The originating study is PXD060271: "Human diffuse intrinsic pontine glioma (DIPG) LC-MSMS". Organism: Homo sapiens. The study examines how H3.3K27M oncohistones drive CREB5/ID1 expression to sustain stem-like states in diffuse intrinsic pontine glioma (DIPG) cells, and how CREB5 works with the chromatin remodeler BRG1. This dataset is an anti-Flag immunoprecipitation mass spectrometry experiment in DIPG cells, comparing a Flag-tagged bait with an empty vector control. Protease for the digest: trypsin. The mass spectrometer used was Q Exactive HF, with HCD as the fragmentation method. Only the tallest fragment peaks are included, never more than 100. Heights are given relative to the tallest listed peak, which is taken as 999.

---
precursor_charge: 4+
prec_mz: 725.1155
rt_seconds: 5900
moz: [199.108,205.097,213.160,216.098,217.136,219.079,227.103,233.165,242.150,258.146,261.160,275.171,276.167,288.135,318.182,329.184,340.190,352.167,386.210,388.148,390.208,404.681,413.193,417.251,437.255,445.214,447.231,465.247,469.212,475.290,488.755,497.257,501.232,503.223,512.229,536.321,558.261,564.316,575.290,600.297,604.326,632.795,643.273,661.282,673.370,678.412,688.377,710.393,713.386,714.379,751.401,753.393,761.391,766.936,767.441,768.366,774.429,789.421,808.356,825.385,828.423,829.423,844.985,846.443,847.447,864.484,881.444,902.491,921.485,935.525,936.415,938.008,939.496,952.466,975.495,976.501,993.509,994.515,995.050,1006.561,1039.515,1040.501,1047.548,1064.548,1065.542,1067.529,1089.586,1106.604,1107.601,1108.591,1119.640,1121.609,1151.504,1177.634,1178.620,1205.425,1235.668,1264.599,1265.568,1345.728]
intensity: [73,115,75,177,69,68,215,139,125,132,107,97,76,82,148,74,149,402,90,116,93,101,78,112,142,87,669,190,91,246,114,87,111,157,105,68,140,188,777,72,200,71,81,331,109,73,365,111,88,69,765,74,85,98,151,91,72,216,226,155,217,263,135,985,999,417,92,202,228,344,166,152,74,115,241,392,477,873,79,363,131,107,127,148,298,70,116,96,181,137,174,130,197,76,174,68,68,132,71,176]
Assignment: SPLM[Oxidation]SEFQSQISSNPELAAIFESIQK [0.99]
Monoisotopic mass: 2896.4164 Da; Intensity explained: 29%; Cleavages seen: 16 of 25; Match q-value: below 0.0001; From protein: Cullin-associated NEDD8-dissociated protein 1 (CAND1, Q86VP6); Species: Homo sapiens; Precursor neutral mass: 2896.433 Da
Fragment assignments: 258.15 y_2-NH3, 275.17 y_2, 329.18 int(SQI), 340.19 int(PEL), 445.21 b_4, 475.29 y_4, 604.33 y_5, 643.27 b_6-H2O, 661.28 b_6, 673.37 y_12(2+), 751.40 y_6, 808.36 b_7, 847.45 y_7-NH3, 864.48 y_7, 935.53 y_8, 936.42 b_8, 938.01 y_17(2+), 1006.56 y_9, 1119.64 y_10, 1151.50 b_10, 1264.60 b_11, 1345.73 y_12